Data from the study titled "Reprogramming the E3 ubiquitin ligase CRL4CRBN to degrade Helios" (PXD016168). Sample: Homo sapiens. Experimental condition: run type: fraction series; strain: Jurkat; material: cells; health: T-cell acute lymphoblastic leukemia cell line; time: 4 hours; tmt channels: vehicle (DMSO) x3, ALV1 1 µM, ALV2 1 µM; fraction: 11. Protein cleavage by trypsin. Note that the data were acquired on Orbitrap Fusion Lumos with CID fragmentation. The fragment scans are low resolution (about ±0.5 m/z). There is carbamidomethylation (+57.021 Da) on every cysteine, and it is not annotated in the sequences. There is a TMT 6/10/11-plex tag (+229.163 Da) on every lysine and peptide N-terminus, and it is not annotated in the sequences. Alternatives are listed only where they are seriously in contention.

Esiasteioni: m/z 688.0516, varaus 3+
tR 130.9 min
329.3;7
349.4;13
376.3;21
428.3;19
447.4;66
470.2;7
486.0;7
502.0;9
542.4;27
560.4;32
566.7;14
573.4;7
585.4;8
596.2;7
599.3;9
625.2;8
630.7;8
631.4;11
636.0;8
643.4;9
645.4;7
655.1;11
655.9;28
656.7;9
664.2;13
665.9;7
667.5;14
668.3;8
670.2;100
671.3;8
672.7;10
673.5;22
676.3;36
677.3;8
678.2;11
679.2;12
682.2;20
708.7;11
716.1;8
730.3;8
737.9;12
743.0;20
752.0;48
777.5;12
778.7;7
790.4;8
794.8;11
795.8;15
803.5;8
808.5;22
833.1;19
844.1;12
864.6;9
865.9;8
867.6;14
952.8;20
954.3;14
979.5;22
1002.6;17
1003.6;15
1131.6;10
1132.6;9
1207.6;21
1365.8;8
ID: VWYVSN[+0.9840]IDGTHIAK, highly likely, 95%
Mods: deamidation on N6 | Elemental formula: C90[13C]8H150N20[15N]2O26 | Theoretical neutral mass: 2061.1301 Da | Precursor mass error: +1.4 ppm | Intensity explained: 41% | Bond coverage: 10 of 13 | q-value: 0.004 | Species: Homo sapiens | Observed mass: 2061.133 Da | Stretches of unproven order: W2-V4, G9-T10
Interpreted peaks:
m/z 376.3: y1
m/z 447.4: y2
m/z 560.4: y3
m/z 349.4: y4++
m/z 428.3: y6++
m/z 486.0: y7++
m/z 643.4: y10++
m/z 867.6: y13++
m/z 329.3: b1
m/z 777.5: b4
m/z 864.6: b5
m/z 979.5: b6
m/z 1207.6: b8
m/z 1365.8: b10
m/z 752.0: b11++
m/z 808.5: b12++
m/z 844.1: b13++
m/z 743.0: b11-H2O++
m/z 542.4: y8++ or y3-H2O
m/z 682.2: precursor-H2O+++